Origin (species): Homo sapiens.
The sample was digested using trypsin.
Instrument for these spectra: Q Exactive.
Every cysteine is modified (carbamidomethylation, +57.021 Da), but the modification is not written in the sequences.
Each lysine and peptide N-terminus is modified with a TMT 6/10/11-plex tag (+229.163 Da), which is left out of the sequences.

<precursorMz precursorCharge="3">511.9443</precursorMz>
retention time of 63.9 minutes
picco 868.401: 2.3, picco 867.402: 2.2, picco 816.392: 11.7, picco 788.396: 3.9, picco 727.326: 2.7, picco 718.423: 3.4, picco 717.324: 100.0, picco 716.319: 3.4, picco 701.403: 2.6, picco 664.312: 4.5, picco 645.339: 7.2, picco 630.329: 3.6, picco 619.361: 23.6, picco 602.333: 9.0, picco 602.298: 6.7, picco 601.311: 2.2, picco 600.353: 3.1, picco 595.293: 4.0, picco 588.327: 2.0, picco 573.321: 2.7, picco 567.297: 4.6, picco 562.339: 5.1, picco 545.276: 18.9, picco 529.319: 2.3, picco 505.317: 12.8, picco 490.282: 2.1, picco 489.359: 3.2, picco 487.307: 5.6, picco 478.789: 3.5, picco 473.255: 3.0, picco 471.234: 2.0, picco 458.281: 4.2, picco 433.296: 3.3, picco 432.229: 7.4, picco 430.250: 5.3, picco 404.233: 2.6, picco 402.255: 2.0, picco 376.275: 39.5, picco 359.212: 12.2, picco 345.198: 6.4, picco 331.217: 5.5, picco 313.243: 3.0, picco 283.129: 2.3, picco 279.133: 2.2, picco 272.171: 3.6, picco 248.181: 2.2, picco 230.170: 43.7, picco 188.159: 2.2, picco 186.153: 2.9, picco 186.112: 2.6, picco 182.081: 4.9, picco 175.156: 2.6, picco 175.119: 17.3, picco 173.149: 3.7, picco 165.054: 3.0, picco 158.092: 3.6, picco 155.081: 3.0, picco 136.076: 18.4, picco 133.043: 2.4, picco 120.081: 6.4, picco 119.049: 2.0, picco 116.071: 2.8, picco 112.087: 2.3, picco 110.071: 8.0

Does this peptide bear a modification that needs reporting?
No reportable modification.

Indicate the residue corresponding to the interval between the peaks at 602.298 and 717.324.
The gap is 115.026, which matches aspartate (D), residue mass 115.027.

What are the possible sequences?
EADGDVVNEK, 0.99

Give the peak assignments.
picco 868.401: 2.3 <?>, picco 867.402: 2.2 <?>, picco 816.392: 11.7 <b(6)+>, picco 788.396: 3.9 <a(6)+>, picco 727.326: 2.7 <?>, picco 718.423: 3.4 <y(4)+>, picco 717.324: 100.0 <b(5)+>, picco 716.319: 3.4 <?>, picco 701.403: 2.6 <y(4)-NH3+>, picco 664.312: 4.5 <?>, picco 645.339: 7.2 <?>, picco 630.329: 3.6 <?>, picco 619.361: 23.6 <y(3)+>, picco 602.333: 9.0 <y(3)-NH3+>, picco 602.298: 6.7 <b(4)+>, picco 601.311: 2.2 <?>, picco 600.353: 3.1 <?>, picco 595.293: 4.0 <?>, picco 588.327: 2.0 <?>, picco 573.321: 2.7 <?>, picco 567.297: 4.6 <?>, picco 562.339: 5.1 <?>, picco 545.276: 18.9 <b(3)+>, picco 529.319: 2.3 <?>, picco 505.317: 12.8 <y(2)+>, picco 490.282: 2.1 <?>, picco 489.359: 3.2 <?>, picco 487.307: 5.6 <y(2)-H2O+>, picco 478.789: 3.5 <?>, picco 473.255: 3.0 <?>, picco 471.234: 2.0 <?>, picco 458.281: 4.2 <?>, picco 433.296: 3.3 <?>, picco 432.229: 7.4 <?>, picco 430.250: 5.3 <b(2)+>, picco 404.233: 2.6 <?>, picco 402.255: 2.0 <a(2)+>, picco 376.275: 39.5 <y(1)+>, picco 359.212: 12.2 <b(1)+>, picco 345.198: 6.4 <?>, picco 331.217: 5.5 <a(1)+>, picco 313.243: 3.0 <?>, picco 283.129: 2.3 <?>, picco 279.133: 2.2 <?>, picco 272.171: 3.6 <?>, picco 248.181: 2.2 <?>, picco 230.170: 43.7 <tag ion>, picco 188.159: 2.2 <?>, picco 186.153: 2.9 <?>, picco 186.112: 2.6 <?>, picco 182.081: 4.9 <?>, picco 175.156: 2.6 <?>, picco 175.119: 17.3 <?>, picco 173.149: 3.7 <?>, picco 165.054: 3.0 <?>, picco 158.092: 3.6 <?>, picco 155.081: 3.0 <?>, picco 136.076: 18.4 <?>, picco 133.043: 2.4 <?>, picco 120.081: 6.4 <?>, picco 119.049: 2.0 <?>, picco 116.071: 2.8 <?>, picco 112.087: 2.3 <?>, picco 110.071: 8.0 <?>

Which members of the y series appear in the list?
y1, y2, y3 and y4.

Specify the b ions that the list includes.
b1, b2, b3, b4, b5 and b6.